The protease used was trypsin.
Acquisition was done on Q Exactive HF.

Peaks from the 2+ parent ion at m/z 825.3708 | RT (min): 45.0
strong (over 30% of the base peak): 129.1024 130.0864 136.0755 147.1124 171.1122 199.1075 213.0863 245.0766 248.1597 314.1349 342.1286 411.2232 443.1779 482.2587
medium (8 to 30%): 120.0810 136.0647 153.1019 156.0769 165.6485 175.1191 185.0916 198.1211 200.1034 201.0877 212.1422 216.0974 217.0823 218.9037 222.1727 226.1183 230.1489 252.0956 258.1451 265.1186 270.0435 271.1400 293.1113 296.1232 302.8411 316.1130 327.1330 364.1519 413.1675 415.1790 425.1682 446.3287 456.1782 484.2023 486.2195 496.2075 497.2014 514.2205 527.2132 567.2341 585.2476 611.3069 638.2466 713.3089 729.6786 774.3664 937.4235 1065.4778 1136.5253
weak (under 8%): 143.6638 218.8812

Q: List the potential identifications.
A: TPDEAAQYYEAYTK
Chance of being right: 99%

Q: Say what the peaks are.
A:
129.1024 → y1-H2O
130.0864 → y1-NH3
136.0755 → Imm-Y
147.1124 → y1
171.1122 → a2
185.0916 → int PD-CO
199.1075 → b2
200.1034 → int AQ
201.0877 → int EA
213.0863 → int PD
217.0823 → int DE-CO
230.1489 → y2-H2O
245.0766 → int DE
248.1597 → y2
265.1186 → int YT
271.1400 → int AAQ
293.1113 → int YE
296.1232 → b3-H2O
314.1349 → b3
316.1130 → int DEA
327.1330 → int YY
342.1286 → int PDE
364.1519 → int YEA
411.2232 → y3
413.1675 → int PDEA
415.1790 → a4
425.1682 → b4-H2O
443.1779 → b4
456.1782 → int YYE
482.2587 → y4
484.2023 → int PDEAA
486.2195 → a5
496.2075 → b5-H2O
514.2205 → b5
527.2132 → int YYEA
567.2341 → b6-H2O
585.2476 → b6
611.3069 → y5
713.3089 → b7
774.3664 → y6
937.4235 → y7
1065.4778 → y8
1136.5253 → y9